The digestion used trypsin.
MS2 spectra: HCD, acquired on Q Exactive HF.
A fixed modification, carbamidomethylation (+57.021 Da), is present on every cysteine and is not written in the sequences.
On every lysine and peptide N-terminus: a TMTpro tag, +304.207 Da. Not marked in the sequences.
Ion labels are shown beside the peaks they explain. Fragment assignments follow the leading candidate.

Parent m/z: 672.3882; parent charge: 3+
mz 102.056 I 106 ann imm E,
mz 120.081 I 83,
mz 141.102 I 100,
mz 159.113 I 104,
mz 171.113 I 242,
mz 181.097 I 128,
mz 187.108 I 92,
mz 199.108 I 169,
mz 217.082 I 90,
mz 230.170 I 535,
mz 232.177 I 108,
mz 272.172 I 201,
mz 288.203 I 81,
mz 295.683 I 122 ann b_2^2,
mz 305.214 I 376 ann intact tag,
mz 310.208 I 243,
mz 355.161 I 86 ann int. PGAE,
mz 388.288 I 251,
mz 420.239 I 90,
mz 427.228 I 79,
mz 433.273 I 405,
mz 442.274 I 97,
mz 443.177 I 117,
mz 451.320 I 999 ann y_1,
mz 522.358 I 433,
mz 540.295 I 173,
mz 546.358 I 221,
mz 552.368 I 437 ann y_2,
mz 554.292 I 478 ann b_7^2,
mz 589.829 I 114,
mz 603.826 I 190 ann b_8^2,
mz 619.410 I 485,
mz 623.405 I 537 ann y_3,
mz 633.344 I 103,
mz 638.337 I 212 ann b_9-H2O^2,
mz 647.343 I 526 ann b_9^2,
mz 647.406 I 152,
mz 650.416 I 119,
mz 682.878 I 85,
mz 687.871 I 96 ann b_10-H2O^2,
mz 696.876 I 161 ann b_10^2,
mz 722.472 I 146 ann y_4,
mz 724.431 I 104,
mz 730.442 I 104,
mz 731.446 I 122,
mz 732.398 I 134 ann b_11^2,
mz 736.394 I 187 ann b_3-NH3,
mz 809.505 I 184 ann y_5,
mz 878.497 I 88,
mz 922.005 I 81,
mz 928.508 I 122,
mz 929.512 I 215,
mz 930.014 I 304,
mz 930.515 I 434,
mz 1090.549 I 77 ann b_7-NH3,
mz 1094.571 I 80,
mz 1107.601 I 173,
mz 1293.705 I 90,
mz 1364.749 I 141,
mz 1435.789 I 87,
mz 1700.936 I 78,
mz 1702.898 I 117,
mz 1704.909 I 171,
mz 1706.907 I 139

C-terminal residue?
Residue: lysine (K).

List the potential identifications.
ERYPGAEVSVATK (99%)

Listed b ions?
b2, b7, b8, b9, b10 and b11.